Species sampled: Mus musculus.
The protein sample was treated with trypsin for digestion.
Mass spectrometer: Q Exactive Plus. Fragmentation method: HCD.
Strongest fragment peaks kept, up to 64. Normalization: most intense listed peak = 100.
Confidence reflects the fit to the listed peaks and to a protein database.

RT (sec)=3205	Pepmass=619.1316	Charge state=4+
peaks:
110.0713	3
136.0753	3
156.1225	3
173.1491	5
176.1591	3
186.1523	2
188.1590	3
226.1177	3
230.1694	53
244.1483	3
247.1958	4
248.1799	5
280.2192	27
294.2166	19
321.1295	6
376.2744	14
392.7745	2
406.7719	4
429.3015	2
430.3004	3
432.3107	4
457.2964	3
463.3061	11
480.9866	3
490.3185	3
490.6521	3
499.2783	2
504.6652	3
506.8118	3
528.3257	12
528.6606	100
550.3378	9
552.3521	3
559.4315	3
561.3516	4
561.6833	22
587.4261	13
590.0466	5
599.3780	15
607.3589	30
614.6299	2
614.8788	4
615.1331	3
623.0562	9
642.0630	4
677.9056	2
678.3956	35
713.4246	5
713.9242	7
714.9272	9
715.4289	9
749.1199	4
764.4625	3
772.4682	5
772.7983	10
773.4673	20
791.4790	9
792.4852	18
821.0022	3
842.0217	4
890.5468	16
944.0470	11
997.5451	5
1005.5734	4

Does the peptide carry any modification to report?
Yes - a TMT 6/10/11-plex tag on the N-terminus, a TMT 6/10/11-plex tag on K1, a TMT 6/10/11-plex tag on K6 and a TMT 6/10/11-plex tag on K15.

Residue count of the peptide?
Residue count: 15.

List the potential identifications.
(+229.16)-K(+229.16)PQAEK(+229.16)VDVIAGSSK(+229.16) (0.99)

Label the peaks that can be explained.
226.1177: internal-PQ | 230.1694: whole tag | 294.2166: b1++ | 376.2744: y1 | 406.7719: b3++ | 457.2964: b6+++ | 463.3061: y2 | 490.3185: b7+++ | 490.6521: b7+++ iso1 | 506.8118: b5++ | 528.6606: b8+++ | 550.3378: y3 | 559.4315: a1 | 561.6833: b9+++ | 587.4261: b1 | 599.3780: b10+++ | 607.3589: y4 | 614.6299: precursor-H2O++++ | 614.8788: precursor-NH3++++ | 615.1331: precursor-NH3++++ iso1 | 623.0562: b11+++ | 642.0630: b12+++ | 678.3956: y5 | 773.4673: y6-H2O | 791.4790: y6 | 792.4852: b8++ | 842.0217: b9++ | 890.5468: y7 | 944.0470: y14++ | 1005.5734: y8

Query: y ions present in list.
y1, y2, y3, y4, y5, y6, y7, y8 and y14.

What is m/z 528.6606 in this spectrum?
Peak at m/z 528.6606, assigned b8+++: the first 8 residues (KPQAEKVD), charge 3+.

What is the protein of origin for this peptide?
Bromodomain-containing protein 4 (Brd4, Q9ESU6), residues 681 to 695.